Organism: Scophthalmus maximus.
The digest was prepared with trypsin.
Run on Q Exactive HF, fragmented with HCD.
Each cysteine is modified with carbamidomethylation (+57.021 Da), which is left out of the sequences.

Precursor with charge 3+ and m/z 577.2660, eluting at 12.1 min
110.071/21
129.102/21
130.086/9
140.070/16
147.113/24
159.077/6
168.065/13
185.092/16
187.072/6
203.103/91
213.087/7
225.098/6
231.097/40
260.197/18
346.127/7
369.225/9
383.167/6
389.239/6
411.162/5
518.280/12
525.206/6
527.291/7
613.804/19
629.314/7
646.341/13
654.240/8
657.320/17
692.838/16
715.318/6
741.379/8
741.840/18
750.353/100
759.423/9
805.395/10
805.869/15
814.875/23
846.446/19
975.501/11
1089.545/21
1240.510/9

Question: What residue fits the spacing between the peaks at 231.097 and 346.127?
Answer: Delta = 115.030; match: aspartate (D) (residue mass 115.027).

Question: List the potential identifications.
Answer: TEDASHNESLQEELK (confidence 0.99)

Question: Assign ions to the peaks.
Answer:
m/z 110.07: imm. H
m/z 129.10: y1-H2O
m/z 130.09: y1-NH3
m/z 147.11: y1
m/z 159.08: AS internal
m/z 187.07: DA internal
m/z 203.10: a2
m/z 213.09: b2-H2O
m/z 225.10: SH internal
m/z 231.10: b2
m/z 260.20: y2
m/z 346.13: b3
m/z 389.24: y3
m/z 411.16: DASH internal
m/z 518.28: y4
m/z 613.80: y10^2+
m/z 629.31: y5-NH3
m/z 646.34: y5
m/z 657.32: y11^2+
m/z 692.84: y12^2+
m/z 741.84: y13-NH3^2+
m/z 750.35: y13^2+
m/z 759.42: y6
m/z 805.87: y14-H2O^2+
m/z 814.88: y14^2+
m/z 975.50: y8
m/z 1089.55: y9

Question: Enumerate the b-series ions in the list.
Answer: b2 and b3.

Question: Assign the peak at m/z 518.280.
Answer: m/z 518.280 = y4; the last 4 residues (EELK), charge 1+.